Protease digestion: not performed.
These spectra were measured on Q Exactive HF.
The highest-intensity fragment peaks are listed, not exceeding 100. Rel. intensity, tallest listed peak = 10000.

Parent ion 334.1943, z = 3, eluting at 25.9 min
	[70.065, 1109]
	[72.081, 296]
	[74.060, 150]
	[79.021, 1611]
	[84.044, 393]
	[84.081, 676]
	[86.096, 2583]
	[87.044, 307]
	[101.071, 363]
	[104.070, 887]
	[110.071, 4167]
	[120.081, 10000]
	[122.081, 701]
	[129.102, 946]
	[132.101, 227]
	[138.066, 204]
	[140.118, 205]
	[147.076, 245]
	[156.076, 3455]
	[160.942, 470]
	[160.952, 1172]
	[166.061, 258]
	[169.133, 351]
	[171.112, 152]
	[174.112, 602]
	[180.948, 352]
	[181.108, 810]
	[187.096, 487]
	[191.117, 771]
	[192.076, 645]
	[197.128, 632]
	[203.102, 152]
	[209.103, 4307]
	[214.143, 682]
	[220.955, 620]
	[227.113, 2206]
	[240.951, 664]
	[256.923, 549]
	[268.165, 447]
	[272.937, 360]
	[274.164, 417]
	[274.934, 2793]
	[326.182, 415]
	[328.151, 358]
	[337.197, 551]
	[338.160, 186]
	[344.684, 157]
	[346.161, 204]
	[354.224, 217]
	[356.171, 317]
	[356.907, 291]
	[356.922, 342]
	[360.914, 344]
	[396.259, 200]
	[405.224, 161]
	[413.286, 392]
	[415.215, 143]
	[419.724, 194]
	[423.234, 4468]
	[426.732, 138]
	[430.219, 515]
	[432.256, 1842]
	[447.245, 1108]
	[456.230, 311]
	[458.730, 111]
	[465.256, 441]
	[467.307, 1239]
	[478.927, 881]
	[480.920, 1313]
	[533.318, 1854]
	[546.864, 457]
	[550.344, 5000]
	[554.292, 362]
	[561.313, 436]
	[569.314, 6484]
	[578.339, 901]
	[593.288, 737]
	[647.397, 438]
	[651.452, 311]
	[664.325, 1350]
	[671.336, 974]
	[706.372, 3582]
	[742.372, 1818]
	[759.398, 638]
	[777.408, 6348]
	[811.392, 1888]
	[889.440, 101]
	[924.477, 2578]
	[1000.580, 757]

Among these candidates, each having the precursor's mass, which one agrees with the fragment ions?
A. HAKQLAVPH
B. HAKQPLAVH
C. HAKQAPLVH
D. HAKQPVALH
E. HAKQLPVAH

E, which is HAKQLPVAH. Matched b and y fragment ions: 7 for A, 6 for B, 5 for C, 5 for D and 9 for E.

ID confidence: firm
Ions assigned: 156.08: y1; 227.11: y2; 326.18: y3; 423.23: y4; 432.26: y8 2+; 209.10: b2; 337.20: b3; 465.26: b4; 578.34: b5; 138.07: y1-H2O; 405.22: y4-H2O; 447.25: b4-H2O; 561.31: b5-NH3; 181.11: a2; 550.34: a5; 268.17: internal PVA; 70.07: imm. P; 72.08: imm. V; 84.04: imm. Q-NH3; 84.08: imm. K-NH3; 86.10: imm. L/I; 101.07: imm. Q; 110.07: imm. H